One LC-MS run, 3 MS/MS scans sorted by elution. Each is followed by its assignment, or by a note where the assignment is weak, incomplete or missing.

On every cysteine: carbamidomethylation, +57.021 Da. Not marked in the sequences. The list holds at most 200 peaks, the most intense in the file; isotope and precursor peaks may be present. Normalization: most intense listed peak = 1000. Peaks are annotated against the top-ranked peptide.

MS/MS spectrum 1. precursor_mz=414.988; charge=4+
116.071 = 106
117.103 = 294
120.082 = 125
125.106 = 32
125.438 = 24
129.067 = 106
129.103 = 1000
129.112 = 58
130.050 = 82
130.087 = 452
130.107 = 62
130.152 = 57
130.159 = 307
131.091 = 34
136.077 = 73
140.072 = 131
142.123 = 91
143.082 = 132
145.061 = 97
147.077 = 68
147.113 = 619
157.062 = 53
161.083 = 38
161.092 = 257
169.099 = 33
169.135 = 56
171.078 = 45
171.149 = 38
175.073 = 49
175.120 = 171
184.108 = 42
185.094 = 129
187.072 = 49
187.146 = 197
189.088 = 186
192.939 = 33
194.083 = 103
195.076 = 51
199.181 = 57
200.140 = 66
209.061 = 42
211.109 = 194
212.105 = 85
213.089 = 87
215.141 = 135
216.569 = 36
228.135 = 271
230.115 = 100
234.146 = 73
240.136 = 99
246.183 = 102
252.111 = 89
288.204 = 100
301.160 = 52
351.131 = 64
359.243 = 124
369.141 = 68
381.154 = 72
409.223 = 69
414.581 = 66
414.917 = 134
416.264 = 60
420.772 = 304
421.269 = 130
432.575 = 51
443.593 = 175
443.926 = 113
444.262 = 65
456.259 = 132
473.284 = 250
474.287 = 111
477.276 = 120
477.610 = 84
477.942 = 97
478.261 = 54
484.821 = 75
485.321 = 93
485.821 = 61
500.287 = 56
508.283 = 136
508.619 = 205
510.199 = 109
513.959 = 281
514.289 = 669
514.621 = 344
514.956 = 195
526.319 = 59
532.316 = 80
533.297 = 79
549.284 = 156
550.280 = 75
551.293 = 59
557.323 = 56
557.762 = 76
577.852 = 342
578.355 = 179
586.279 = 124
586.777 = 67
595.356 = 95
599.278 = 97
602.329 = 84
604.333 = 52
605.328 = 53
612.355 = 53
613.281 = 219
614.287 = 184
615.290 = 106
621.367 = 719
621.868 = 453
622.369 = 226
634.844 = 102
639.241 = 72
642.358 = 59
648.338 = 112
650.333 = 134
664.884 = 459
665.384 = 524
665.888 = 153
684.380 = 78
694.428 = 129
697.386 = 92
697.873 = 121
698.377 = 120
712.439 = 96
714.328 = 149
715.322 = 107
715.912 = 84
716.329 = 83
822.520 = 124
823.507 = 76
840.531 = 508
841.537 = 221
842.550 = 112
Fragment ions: y1 147.113; y2 246.183; y7 840.531; y7^2+ 420.772; y8^2+ 484.821; y10^2+ 577.852; y11^2+ 621.367; y12^2+ 664.884; y12^3+ 443.593; y13^3+ 477.276; b2 228.135; y1-H2O 129.103; y1-NH3 130.087; y7-H2O 822.520; y7-NH3 823.507; y11-H2O^2+ 612.355; b2-NH3 211.109; b13-H2O^2+ 697.386; b13-NH3^2+ 697.873; a2 200.140; internal PVREL 595.356; internal PVRELV 694.428; y12^3+ isotope 443.926; y12^3+ 2nd isotope 444.262; y13^3+ isotope 477.610; y13^3+ 2nd isotope 477.942; y10^2+ isotope 578.355; y11^2+ isotope 621.868; y11^2+ 2nd isotope 622.369; y12^2+ isotope 665.384; y12^2+ 2nd isotope 665.888; b13-NH3^2+ isotope 698.377; y7 isotope 841.537
Top candidate: VQTSSGEKPVRELVK (confidence 0.95)
Monoisotopic mass: 1655.9206 Da
Measured neutral mass: 1655.923 Da
Order taken from the database: V1-Q2, G6-E7, P9-L13

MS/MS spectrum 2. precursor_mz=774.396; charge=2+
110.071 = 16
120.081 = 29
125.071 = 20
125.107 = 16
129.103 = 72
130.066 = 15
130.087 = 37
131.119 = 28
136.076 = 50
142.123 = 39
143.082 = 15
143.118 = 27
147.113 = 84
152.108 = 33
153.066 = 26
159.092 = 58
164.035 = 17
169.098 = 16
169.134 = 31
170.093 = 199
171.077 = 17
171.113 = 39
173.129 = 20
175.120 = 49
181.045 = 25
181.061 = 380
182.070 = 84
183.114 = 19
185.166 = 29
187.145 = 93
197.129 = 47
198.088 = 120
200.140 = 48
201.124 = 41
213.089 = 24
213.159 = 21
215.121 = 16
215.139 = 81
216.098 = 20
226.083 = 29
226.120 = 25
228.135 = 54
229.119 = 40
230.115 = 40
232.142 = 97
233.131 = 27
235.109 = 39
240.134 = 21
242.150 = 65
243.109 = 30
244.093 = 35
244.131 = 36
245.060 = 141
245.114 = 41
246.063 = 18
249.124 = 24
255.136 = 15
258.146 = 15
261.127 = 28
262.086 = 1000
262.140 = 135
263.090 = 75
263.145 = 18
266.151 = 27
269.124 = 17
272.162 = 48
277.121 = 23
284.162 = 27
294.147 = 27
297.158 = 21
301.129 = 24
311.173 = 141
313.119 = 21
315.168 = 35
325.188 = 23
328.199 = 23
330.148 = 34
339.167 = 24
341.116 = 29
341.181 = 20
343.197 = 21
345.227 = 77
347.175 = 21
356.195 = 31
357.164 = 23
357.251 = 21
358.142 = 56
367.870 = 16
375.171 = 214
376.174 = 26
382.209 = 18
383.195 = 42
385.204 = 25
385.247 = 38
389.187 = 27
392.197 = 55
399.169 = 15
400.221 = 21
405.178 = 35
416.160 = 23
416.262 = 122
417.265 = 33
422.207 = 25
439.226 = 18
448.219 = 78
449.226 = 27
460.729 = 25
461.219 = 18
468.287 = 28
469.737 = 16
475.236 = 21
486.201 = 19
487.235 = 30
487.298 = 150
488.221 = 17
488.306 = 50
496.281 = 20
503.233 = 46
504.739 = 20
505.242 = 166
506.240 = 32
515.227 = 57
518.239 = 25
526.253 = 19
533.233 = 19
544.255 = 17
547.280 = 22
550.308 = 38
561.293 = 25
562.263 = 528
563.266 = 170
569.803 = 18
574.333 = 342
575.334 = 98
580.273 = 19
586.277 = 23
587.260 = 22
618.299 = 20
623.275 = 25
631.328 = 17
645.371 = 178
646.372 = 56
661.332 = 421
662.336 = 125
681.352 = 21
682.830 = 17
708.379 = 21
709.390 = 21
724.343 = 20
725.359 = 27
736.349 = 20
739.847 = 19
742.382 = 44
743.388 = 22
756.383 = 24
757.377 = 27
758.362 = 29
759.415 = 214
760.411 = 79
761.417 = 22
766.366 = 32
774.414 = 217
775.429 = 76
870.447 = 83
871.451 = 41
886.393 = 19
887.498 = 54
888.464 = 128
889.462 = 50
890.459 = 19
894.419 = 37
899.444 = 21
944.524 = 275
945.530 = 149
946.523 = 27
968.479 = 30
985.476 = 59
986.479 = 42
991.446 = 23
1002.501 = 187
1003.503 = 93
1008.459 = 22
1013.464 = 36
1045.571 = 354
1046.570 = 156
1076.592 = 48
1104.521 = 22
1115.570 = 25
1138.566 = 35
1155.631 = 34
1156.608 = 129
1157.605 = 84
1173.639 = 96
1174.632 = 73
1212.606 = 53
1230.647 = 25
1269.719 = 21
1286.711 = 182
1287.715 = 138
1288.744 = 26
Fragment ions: y1 147.113; y2 262.140; y3 448.219; y4 505.242; y5 562.263; y6 661.332; y8 887.498; y9 944.524; y10 1045.571; y11 1173.639; y12 1286.711; b2 262.086; b3 375.171; b4 503.233; y1-H2O 129.103; y1-NH3 130.087; y2-H2O 244.131; y2-NH3 245.114; y4-H2O 487.235; y5-H2O 544.255; y11-NH3 1156.608; y13-H2O^2+ 708.379; b2-CH4SO 198.088; b2-NH3 245.060; b3-CH4SO 311.173; b3-H2O 357.164; b3-NH3 358.142; b4-NH3 486.201; b8-NH3 870.447; a3 347.175; a4 475.236; internal GL-CO 143.118; internal GL 171.113; internal IV-CO 185.166; internal IV 213.159; internal QT 230.115; internal M[+15.9949]L-CO 233.131; internal LQ 242.150; internal M[+15.9949]L 261.127; internal TGL 272.162; internal GGW 301.129; internal LQT-H2O 325.188; internal LQT 343.197; internal TGLI 385.247; internal M[+15.9949]LQ 389.187; internal LQTG 400.221; internal GGWD 416.160; imm W 159.092; b2-NH3 isotope 246.063; b2 isotope 263.090; y2 isotope 263.145; b3 isotope 376.174; y3 isotope 449.226; y5 isotope 563.266; y6 isotope 662.336; b8-NH3 isotope 871.451; y9 isotope 945.530; y10 isotope 1046.570; y11-NH3 isotope 1157.605; y12 isotope 1287.715
Top candidate: NM[+15.9949]LQTGLIVGGWDK (confidence 0.99)
Monoisotopic mass: 1546.7814 Da
Measured neutral mass: 1546.777 Da
Order taken from the database: N1-M2

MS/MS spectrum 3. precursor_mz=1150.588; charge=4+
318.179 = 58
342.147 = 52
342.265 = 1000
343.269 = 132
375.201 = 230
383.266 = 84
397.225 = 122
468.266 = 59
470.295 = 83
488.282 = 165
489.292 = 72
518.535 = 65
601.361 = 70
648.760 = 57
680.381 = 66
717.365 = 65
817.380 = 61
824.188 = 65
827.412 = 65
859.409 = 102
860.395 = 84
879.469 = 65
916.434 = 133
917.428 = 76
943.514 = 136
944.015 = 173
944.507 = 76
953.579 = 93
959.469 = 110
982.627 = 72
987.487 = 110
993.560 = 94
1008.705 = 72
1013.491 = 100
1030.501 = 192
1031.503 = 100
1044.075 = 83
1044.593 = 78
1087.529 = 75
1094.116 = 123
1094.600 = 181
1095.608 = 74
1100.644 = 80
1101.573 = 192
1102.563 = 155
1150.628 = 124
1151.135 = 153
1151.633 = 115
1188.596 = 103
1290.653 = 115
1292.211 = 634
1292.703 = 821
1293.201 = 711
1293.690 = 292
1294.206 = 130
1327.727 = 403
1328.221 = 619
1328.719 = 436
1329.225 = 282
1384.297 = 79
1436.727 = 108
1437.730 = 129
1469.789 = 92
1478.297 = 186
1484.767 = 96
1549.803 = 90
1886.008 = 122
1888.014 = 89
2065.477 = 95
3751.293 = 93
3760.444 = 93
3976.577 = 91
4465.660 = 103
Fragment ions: no assignments
Top candidate: no peptide assigned
Measured neutral mass: 4598.323 Da

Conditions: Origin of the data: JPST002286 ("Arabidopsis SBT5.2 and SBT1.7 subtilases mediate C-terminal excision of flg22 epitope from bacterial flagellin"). The study sought Arabidopsis apoplastic proteases that cleave bacterial flagellin at the C-terminus of the flg22 epitope. Proteins secreted into submerged culture medium were separated by native two-dimensional electrophoresis, active gel pieces were found with a fluorescence-quenching substrate and identified by in-gel digestion proteomics. Flagellin digests made with medium from wild-type and subtilase mutant plants were compared, and the leaf apoplast proteome was compared with the submerged culture medium proteome. Apoplastic fluid or o-chlorophenol-extracted culture medium proteins (or gel pieces) reduced with TCEP, alkylated, Lys-C/trypsin digested, C18 desalted; flagellin digests extracted without trypsin. Nano-LC C18, Q Exactive DDA, HCD top10. Experimental condition: organism: Arabidopsis thaliana; strain: Columbia; material: submerged culture medium; genotype: wild type; medium: B5 liquid medium with 1% sucrose; extract: Lys-C/trypsin digest. The sample was digested using trypsin. Fragmentation was carried out by HCD, with Q Exactive as the instrument.